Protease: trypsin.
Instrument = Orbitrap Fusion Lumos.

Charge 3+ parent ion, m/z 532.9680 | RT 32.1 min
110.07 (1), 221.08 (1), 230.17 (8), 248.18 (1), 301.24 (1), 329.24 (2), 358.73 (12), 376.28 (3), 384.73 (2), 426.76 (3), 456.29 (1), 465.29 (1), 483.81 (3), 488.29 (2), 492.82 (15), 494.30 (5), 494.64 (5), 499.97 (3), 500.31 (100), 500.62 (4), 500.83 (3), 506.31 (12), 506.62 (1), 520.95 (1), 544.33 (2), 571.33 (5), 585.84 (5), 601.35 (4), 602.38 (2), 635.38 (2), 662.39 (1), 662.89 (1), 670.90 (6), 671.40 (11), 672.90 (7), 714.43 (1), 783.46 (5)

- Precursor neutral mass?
  Computed: 1595.882 Da. Method: (m/z − 1.00728) × 3.

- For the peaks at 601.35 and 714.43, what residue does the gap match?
  Here the gap is 113.08, a match for leucine or isoleucine (L/I) with its residue mass of 113.08.

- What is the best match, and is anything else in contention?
  (+229.16)-VSGAGLS(+79.97)PSRK(+229.16), 99%

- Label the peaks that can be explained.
  376.28: y_1, 358.73: y_4^2+, 329.24: b_1, 544.33: b_4, 601.35: b_5, 714.43: b_6, 602.38: y_3-NH3, 585.84: y_10-H3PO4^2+, 783.46: b_7-H3PO4, 301.24: a_1, 500.31: p-H3PO4^3+, 230.17: cleaved tag